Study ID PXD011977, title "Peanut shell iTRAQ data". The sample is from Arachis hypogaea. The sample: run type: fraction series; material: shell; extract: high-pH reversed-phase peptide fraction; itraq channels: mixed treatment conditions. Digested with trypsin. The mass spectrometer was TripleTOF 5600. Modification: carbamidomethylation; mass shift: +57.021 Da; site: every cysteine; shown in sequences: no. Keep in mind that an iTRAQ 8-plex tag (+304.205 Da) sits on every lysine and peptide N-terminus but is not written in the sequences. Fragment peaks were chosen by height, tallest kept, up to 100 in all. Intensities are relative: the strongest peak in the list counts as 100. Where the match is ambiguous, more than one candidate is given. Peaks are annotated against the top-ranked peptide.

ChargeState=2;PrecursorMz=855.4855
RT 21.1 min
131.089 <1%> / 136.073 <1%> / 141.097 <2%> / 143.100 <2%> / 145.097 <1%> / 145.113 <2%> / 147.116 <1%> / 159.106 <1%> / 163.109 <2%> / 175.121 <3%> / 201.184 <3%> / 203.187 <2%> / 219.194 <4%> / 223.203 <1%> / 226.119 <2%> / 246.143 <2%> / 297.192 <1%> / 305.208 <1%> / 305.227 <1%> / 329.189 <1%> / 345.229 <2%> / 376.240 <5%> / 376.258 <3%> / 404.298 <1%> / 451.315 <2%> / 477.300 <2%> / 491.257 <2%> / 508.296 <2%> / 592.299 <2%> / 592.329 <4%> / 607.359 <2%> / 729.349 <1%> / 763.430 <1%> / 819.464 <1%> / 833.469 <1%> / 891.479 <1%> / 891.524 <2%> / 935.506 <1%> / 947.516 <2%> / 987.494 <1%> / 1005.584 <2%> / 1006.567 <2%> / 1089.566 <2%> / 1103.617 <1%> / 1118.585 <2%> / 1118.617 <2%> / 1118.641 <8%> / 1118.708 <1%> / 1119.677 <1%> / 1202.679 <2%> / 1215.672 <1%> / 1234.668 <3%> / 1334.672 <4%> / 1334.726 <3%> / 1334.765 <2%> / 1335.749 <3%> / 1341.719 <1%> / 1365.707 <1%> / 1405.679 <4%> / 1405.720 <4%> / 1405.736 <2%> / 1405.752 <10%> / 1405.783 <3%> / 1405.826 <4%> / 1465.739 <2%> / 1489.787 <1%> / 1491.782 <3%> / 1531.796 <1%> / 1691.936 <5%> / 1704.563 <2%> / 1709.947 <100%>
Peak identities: 175.121 y1, 345.229 y3, 508.296 y4, 607.359 y5, 891.524 y8, 1118.641 y10, 1334.726 y12, 376.258 b1, 477.300 b2, 592.329 b3, 819.464 b5, 947.516 b6, 1103.617 b8, 1202.679 b9, 491.257 y4-NH3, 1215.672 y11-H2O, 987.494 b7-NH3, 1405.720 b11-NH3, 136.073 imm. Y
Call: ATDLNQGVVYGLR, 99%
PTMs: only the fixed ones; Chemical formula: C68[13C]7H124N21[15N]O23; Precursor error: +8.7 ppm; Explained intensity: 18%; Cleavages seen: 9 of 12; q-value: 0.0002; Source protein: UDP-sulfoquinovose synthase (SQD1, H9L6X4); Position in protein: 286-298; Protein's organism: Arachis hypogaea; Order taken from the database: L4-N5, G7-V8, G11-L12